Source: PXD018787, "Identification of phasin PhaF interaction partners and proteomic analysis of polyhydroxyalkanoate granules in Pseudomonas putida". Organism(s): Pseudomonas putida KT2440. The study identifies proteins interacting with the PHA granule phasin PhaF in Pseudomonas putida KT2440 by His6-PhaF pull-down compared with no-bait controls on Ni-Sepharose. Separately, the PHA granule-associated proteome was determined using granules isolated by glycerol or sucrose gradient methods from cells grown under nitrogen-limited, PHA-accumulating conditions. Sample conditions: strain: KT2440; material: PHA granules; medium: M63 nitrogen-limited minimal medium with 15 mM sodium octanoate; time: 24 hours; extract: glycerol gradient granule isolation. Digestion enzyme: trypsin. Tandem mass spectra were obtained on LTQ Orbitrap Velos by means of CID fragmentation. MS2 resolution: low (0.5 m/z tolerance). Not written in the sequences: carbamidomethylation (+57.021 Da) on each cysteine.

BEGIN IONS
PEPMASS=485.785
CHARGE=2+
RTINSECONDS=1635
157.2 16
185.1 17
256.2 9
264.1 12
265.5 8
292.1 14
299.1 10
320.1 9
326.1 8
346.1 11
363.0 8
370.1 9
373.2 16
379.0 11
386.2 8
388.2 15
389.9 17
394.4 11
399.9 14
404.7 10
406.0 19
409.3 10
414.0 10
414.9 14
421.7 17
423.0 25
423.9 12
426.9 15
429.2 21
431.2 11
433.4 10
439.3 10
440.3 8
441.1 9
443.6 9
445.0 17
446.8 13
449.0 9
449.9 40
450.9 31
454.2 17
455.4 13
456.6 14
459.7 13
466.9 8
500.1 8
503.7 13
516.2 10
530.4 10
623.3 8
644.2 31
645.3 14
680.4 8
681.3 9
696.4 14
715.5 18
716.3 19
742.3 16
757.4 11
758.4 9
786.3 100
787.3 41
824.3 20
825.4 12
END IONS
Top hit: LAAAQQLQK (confidence 99%)
Formula: C42H75N13O13
Calculated monoisotopic mass: 969.5607 Da
Explained intensity: 33%
Backbone bonds with an ion: 7 of 8
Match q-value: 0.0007
Protein's organism: Pseudomonas putida
Order not fixed by the main ion series: L1-A2
Ion assignments:
ion	m/z
y7	786.3
y7 M+1	787.3
y5	644.2
b8	824.3
y6	715.5
b2	185.1
a2	157.2
y3	388.2
y5 M+1	645.3
b7	696.4
b8 M+1	825.4
y4	516.2
b3	256.2
y3-H2O	370.1